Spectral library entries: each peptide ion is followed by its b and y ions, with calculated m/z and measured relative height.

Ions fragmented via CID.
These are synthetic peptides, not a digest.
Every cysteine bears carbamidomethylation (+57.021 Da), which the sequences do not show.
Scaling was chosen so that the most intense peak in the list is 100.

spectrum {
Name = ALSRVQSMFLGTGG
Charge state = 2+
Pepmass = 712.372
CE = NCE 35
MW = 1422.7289
• 1133.614 -> 100 <b10>
• 873.461 -> 78 <b8>
• 1020.530 -> 56 <b9>
• 655.389 -> 53 <b6>
• 551.282 -> 49 <y6>
• 646.345 -> 49 <b12²⁺>
• 769.355 -> 31 <y8>
• 1190.635 -> 25 <b11>
• 404.214 -> 22 <y5>
• 595.821 -> 22 <b11²⁺>
• 674.856 -> 20 <b13²⁺>
• 567.310 -> 19 <b10²⁺>
• 291.130 -> 15 <y4>
• 682.323 -> 14 <y7>
• 742.421 -> 14 <b7>
• 527.330 -> 12 <b5>
• 897.413 -> 10 <y9>
• 620.311 -> 7 <y12²⁺>
• 676.853 -> 7 <y13²⁺>
• 234.108 -> 5 <y3>
• 428.262 -> 5 <b4>
• 510.768 -> 5 <b9²⁺>
• 1152.583 -> 5 <y11>
• 272.160 -> 3 <b3>
• 371.714 -> 3 <b7²⁺>
• 996.482 -> 3 <y10>
• 1239.615 -> 2 <y12>
}

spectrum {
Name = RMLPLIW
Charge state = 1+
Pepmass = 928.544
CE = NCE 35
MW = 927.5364
• 724.454 -> 100 <b6>
• 611.370 -> 34 <b5>
• 401.233 -> 13 <b3>
• 528.318 -> 13 <y4>
• 318.181 -> 8 <y2>
• 641.402 -> 6 <y5>
• 288.149 -> 3 <b2>
• 498.286 -> 2 <b4>
• 772.443 -> 2 <y6>
}

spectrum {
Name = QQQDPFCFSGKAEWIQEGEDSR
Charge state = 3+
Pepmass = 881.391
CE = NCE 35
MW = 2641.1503
• 1071.981 -> 100 <y18²⁺>
• 820.343 -> 31 <y7>
• 869.905 -> 30 <y15²⁺>
• 1129.495 -> 19 <y19²⁺>
• 563.242 -> 18 <y5>
• 692.285 -> 17 <y6>
• 933.427 -> 16 <y8>
• 1119.506 -> 16 <y9>
• 752.855 -> 15 <y13²⁺>
• 1193.524 -> 14 <y20²⁺>
• 796.371 -> 12 <y14²⁺>
• 262.151 -> 7 <y2>
• 1248.549 -> 7 <y10>
• 949.921 -> 6 <y16²⁺>
• 1191.011 -> 6 <b20²⁺>
• 560.257 -> 5 <y9²⁺>
• 1319.586 -> 5 <y11>
• 744.331 -> 4 <b6>
• 762.333 -> 4 <b13²⁺>
• 855.372 -> 4 <b14²⁺>
• 1023.455 -> 4 <y17²⁺>
• 467.217 -> 3 <y8²⁺>
• 506.221 -> 3 <y4>
• 660.297 -> 3 <y11²⁺>
• 724.344 -> 3 <y12²⁺>
• 1040.465 -> 3 <b17²⁺>
• 377.178 -> 2 <y3>
• 410.675 -> 2 <y7²⁺>
• 500.210 -> 2 <b4>
• 904.362 -> 2 <b7>
• 975.944 -> 2 <b16²⁺>
• 1051.430 -> 2 <b8>
• 1068.976 -> 2 <b18²⁺>
• 1234.527 -> 2 <b21²⁺>
• 1323.579 -> 2 <b11>
• 597.263 -> 1 <b5>
• 624.778 -> 1 <y10²⁺>
• 662.293 -> 1 <b11²⁺>
• 697.812 -> 1 <b12²⁺>
• 1195.484 -> 1 <b10>
• 1257.553 -> 1 <y21²⁺>
}

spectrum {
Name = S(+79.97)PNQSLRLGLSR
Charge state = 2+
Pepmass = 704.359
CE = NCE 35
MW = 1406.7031
• 620.860 -> 100 <y11²⁺>
• 572.333 -> 42 <y10²⁺>
• 515.312 -> 8 <y9²⁺>
• 507.160 -> 2 <b4>
• 545.341 -> 1 <y5>
}

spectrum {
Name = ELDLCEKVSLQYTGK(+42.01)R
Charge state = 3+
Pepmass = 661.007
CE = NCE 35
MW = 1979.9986
• 503.294 -> 100 <y4>
• 869.943 -> 79 <y14²⁺>
• 666.357 -> 68 <y5>
• 402.246 -> 66 <y3>
• 794.416 -> 55 <y6>
• 755.888 -> 40 <y12²⁺>
• 739.863 -> 38 <b12²⁺>
• 675.872 -> 31 <y11²⁺>
• 790.387 -> 26 <b13²⁺>
• 812.430 -> 23 <y13²⁺>
• 397.711 -> 17 <y6²⁺>
• 454.253 -> 16 <y7²⁺>
• 594.302 -> 15 <b10²⁺>
• 611.351 -> 14 <y10²⁺>
• 497.769 -> 12 <y8²⁺>
• 333.682 -> 10 <y5²⁺>
• 631.276 -> 10 <b5>
• 471.245 -> 9 <b4>
• 987.482 -> 9 <b8>
• 760.318 -> 8 <b6>
• 903.951 -> 8 <b15²⁺>
• 1074.514 -> 8 <b9>
• 994.532 -> 7 <y8>
• 358.161 -> 6 <b3>
• 537.760 -> 6 <b9²⁺>
• 907.500 -> 6 <y7>
• 1187.598 -> 6 <b10>
• 243.134 -> 5 <b2>
• 345.224 -> 5 <y2>
• 547.304 -> 5 <y9²⁺>
• 888.413 -> 5 <b7>
• 494.244 -> 4 <b8²⁺>
• 1315.656 -> 3 <b11>
• 252.150 -> 2 <y4²⁺>
• 444.710 -> 2 <b7²⁺>
• 818.898 -> 2 <b14²⁺>
• 926.485 -> 2 <y15²⁺>
• 1093.600 -> 1 <y9>
}

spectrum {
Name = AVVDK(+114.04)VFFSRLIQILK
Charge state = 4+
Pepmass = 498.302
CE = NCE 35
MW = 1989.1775
• 607.365 -> 100 <y14³⁺>
• 559.358 -> 30 <y9²⁺>
• 632.892 -> 22 <y10²⁺>
• 422.264 -> 11 <y10³⁺>
• 574.342 -> 8 <y13³⁺>
• 364.257 -> 5 <y6²⁺>
• 437.245 -> 5 <b7²⁺>
• 485.824 -> 4 <y8²⁺>
• 171.113 -> 3 <b2>
• 726.414 -> 3 <b6>
• 373.281 -> 2 <y3>
• 536.000 -> 2 <y12³⁺>
• 627.346 -> 2 <b5>
• 385.208 -> 1 <b4>
• 455.287 -> 1 <y11³⁺>
• 640.387 -> 1 <y15³⁺>
• 682.427 -> 1 <y11²⁺>
• 727.508 -> 1 <y6>
}

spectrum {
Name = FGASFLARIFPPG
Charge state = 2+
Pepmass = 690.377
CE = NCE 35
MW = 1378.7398
• 1110.609 -> 100 <b10>
• 270.145 -> 46 <y3>
• 604.335 -> 17 <b11²⁺>
• 963.541 -> 10 <b9>
• 417.213 -> 6 <y4>
• 757.436 -> 5 <y7>
• 870.520 -> 4 <y8>
• 530.297 -> 3 <y5>
• 652.861 -> 3 <b12²⁺>
• 850.457 -> 3 <b8>
• 510.235 -> 2 <b5>
• 555.808 -> 2 <b10²⁺>
• 623.319 -> 2 <b6>
• 1017.588 -> 1 <y9>
}

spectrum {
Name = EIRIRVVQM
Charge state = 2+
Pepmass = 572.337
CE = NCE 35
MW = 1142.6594
• 507.816 -> 100 <y8²⁺>
• 497.811 -> 16 <b8²⁺>
• 745.439 -> 5 <y6>
• 334.714 -> 3 <b5²⁺>
• 384.248 -> 2 <b6²⁺>
• 399.235 -> 2 <b3>
• 433.782 -> 2 <b7²⁺>
• 451.274 -> 2 <y7²⁺>
• 632.355 -> 2 <y5>
• 278.117 -> 1 <y2>
}

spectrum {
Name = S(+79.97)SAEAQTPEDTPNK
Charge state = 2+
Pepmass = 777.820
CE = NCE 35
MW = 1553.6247
• 800.378 -> 100 <y7>
• 901.426 -> 82 <y8>
• 1100.522 -> 41 <y10>
• 755.261 -> 34 <b7>
• 1029.485 -> 29 <y9>
• 358.208 -> 25 <y3>
• 459.256 -> 18 <y4>
• 1229.564 -> 15 <y11>
• 654.213 -> 13 <b6>
• 574.283 -> 11 <y5>
• 615.286 -> 11 <y11²⁺>
• 1096.383 -> 11 <b10>
• 455.117 -> 10 <b4>
• 526.154 -> 9 <b5>
• 650.804 -> 8 <y12²⁺>
• 326.075 -> 7 <b3>
• 1197.431 -> 7 <b11>
• 981.356 -> 4 <b9>
• 261.156 -> 2 <y2>
• 703.326 -> 2 <y6>
• 255.038 -> 1 <b2>
• 1294.484 -> 1 <b12>
}